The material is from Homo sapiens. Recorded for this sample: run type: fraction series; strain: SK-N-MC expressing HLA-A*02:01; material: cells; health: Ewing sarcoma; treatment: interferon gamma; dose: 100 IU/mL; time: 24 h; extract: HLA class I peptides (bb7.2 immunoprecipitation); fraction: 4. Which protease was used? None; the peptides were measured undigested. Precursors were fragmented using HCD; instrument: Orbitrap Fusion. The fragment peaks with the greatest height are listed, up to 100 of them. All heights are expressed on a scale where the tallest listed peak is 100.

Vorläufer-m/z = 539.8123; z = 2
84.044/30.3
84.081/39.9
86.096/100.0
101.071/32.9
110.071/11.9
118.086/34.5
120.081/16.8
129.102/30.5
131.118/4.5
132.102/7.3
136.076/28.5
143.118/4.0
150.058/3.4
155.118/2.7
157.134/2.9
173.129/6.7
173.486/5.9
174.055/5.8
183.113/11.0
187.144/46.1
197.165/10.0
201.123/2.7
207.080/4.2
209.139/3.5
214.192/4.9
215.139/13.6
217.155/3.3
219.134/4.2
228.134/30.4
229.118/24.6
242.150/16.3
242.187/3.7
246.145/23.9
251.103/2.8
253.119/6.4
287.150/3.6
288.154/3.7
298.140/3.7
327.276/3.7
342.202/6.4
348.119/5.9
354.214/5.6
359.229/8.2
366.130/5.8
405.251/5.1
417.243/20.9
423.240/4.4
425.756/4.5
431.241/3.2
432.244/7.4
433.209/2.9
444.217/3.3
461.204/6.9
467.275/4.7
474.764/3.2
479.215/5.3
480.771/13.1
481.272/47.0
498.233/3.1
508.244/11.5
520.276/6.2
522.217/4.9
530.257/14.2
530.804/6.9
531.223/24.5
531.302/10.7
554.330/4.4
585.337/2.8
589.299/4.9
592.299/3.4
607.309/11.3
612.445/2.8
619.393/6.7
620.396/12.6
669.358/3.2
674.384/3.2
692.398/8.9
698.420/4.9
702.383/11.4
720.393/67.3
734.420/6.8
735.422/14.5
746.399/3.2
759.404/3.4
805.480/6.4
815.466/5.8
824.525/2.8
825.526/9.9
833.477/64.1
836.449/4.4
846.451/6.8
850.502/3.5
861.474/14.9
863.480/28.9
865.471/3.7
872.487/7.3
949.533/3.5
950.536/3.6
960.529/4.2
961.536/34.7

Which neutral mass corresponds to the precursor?
The neutral mass is 1077.610 Da, from (m/z − 1.00728) × 2.

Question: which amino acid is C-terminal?
Valine, symbol V.

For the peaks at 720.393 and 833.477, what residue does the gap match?
The peaks are 113.084 apart, matching leucine or isoleucine (L/I) with residue mass 113.084.

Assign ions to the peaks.
  86.096 L/I immonium
  720.393 b6
  833.477 b7
  481.272 b8 2+
  84.081 K-NH3 immonium
  961.536 b8
  118.086 y1
  101.071 Q immonium
  228.134 y2-H2O
  84.044 Q-NH3 immonium
  136.076 Y immonium
  229.118 y2-NH3
  246.145 y2
  417.243 b7 2+
  242.150 internal LQ
  702.383 b6-H2O
  607.309 b5
  183.113 internal SI-H2O
  531.302 parent-NH3 2+
  692.398 a6
  359.229 y3
  530.804 parent-H2O 2+
  173.129 internal SI-CO
  342.202 y3-NH3
  805.480 a7
  520.276 b4
  348.119 internal YDS-H2O
  366.130 internal YDS
  815.466 b7-H2O
  479.215 internal IYDS
  405.251 b3
  589.299 b5-H2O
  214.192 a2
  242.187 b2
  201.123 internal SI

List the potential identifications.
KIYDSILQV [near certain]